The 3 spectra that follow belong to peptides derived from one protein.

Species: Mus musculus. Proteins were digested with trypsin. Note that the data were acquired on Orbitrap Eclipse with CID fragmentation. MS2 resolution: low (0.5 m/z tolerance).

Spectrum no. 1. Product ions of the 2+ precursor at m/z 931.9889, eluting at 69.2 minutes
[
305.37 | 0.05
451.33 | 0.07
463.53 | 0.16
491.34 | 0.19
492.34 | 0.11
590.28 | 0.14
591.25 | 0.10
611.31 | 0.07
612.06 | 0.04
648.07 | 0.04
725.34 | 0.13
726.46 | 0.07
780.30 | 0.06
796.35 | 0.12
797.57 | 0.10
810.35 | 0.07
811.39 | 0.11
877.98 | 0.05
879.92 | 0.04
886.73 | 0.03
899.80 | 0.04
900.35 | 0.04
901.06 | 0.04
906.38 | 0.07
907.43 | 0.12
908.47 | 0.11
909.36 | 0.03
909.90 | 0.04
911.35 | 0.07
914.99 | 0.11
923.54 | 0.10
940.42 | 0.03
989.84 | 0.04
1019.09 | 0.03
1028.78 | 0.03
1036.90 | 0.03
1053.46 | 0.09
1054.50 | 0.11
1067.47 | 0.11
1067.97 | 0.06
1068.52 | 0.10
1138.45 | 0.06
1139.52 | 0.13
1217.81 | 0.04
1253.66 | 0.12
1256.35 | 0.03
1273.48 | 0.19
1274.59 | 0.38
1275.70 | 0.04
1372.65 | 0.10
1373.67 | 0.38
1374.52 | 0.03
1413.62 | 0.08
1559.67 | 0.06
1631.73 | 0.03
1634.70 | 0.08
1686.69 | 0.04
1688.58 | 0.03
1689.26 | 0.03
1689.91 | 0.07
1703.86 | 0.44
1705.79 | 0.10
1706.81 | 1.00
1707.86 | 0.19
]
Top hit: (+304.21)-WVGYEQANC(+57.02)K(+304.21) 99%
Labelled peaks: [(491.34, "b1"), (1273.48, "y8"), (590.28, "b2"), (725.34, "y3"), (907.43, "y5-NH3"), (796.35, "y4"), (1067.47, "b6"), (1372.65, "y9"), (1053.46, "y6"), (911.35, "a5"), (611.31, "y2"), (451.33, "y1"), (906.38, "y5-H2O"), (726.46, "y3 isotope"), (810.35, "b4"), (1138.45, "b7")]

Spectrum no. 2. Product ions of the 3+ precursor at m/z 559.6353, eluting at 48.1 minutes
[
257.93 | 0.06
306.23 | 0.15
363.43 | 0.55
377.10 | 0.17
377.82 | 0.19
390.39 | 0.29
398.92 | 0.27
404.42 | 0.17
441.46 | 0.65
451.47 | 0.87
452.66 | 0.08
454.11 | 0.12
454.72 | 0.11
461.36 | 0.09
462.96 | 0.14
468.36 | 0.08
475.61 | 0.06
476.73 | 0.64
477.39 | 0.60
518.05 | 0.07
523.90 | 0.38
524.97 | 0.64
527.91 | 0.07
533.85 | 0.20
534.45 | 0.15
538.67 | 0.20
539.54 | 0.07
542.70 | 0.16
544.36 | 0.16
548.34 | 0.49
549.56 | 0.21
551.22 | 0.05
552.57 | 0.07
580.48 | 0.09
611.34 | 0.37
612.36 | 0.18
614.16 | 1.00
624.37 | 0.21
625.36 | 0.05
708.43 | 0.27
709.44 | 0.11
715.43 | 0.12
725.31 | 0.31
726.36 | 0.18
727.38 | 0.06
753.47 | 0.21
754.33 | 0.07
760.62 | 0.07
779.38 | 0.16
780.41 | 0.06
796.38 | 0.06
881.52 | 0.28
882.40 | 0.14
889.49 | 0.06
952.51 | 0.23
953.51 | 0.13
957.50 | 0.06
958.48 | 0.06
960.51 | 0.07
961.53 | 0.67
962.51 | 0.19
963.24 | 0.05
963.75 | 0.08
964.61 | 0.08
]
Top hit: (+304.21)-VGYEQANC(+57.02)K(+304.21) 99%
Labelled peaks: [(614.16, "b8^2+"), (451.47, "y1"), (441.46, "b5^2+"), (476.73, "b6^2+"), (524.97, "b7-H2O^2+"), (363.43, "y3^2+"), (611.34, "y2"), (725.31, "y3"), (881.52, "b5"), (398.92, "y4^2+"), (952.51, "b6"), (753.47, "b4"), (624.37, "b3"), (533.85, "b7^2+"), (612.36, "y2 isotope"), (726.36, "y3 isotope"), (404.42, "b1"), (377.10, "b4^2+"), (779.38, "y4-NH3"), (306.23, "y2^2+"), (882.40, "b5 isotope"), (462.96, "y5^2+"), (953.51, "b6 isotope"), (461.36, "b2"), (452.66, "y1 isotope"), (754.33, "b4 isotope"), (796.38, "y4"), (780.41, "y4-NH3 isotope"), (625.36, "b3 isotope")]

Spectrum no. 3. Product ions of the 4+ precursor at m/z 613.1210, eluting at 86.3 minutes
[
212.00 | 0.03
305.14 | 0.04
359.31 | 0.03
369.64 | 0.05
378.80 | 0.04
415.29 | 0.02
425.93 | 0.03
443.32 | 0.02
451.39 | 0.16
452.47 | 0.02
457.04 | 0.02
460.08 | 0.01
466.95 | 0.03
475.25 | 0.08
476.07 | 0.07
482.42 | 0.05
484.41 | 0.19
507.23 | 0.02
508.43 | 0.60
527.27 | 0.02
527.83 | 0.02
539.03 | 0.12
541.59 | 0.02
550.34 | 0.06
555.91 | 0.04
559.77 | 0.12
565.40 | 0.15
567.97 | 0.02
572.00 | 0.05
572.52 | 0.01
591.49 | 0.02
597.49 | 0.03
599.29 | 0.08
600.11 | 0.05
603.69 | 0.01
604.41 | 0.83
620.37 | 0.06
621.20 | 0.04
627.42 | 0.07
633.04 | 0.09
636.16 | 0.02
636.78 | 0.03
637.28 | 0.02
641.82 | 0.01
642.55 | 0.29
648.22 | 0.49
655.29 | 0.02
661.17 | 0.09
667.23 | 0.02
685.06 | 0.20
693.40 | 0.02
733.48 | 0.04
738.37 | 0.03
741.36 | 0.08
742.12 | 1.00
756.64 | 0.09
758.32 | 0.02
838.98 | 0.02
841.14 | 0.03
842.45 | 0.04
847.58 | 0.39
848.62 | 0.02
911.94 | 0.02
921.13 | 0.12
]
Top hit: (+304.21)-K(+304.21)IILYENPNFTGK(+304.21) 99%
Labelled peaks: [(742.12, "b7^2+"), (508.43, "y2"), (847.58, "b9^2+"), (685.06, "b6^2+"), (484.41, "y6^2+"), (451.39, "y1"), (921.13, "b10^2+"), (539.03, "b4^2+"), (756.64, "y4"), (475.25, "y6-H2O^2+"), (452.47, "y1 isotope"), (541.59, "y7^2+"), (591.49, "y3-H2O")]

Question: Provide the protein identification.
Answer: Beta-crystallin B2 (Crybb2, P62696).

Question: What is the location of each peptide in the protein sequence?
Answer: WVGYEQANCK (59-68), VGYEQANCK (60-68), KIILYENPNFTGK (108-120).

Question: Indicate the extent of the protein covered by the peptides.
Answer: 23/205 residues (11%).